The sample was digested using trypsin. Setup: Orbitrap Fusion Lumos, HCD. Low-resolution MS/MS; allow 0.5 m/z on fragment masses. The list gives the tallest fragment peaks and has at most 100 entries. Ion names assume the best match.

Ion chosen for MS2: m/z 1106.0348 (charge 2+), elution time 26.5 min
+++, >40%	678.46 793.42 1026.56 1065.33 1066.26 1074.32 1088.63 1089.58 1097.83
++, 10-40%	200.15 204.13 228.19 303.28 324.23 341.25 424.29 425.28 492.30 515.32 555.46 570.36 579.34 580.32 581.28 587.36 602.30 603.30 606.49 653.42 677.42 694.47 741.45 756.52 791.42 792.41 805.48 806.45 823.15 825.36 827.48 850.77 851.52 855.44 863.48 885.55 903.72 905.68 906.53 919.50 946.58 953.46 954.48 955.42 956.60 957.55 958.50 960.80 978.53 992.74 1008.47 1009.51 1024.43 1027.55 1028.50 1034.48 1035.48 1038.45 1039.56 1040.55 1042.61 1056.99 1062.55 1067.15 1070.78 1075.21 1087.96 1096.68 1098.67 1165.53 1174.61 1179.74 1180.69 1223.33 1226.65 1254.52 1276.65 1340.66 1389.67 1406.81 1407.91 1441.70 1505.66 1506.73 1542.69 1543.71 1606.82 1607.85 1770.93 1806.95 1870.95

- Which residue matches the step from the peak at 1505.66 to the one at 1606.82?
  The gap equals 101.16 and corresponds to threonine (T), which has a residue mass of 101.05.

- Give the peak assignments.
  204.13: y2
303.28: y3
579.34: y5
805.48: y7
919.50: y8
1034.48: y9
1276.65: y11
1505.66: y13
1606.82: y14
885.55: y15^2
1870.95: y16
992.74: y17^2
228.19: b2
341.25: b3
1406.81: b12
324.23: b3-NH3
424.29: b4-H2O
425.28: b4-NH3
587.36: b5-H2O
1389.67: b12-NH3
200.15: a2
678.46: a6
806.45: y7+i
1407.91: b12+i
1506.73: y13+i
1607.85: y14+i

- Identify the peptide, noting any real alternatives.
  QVITYTTQNKDNPEM(ox)EVGK
Posterior probability: 0.99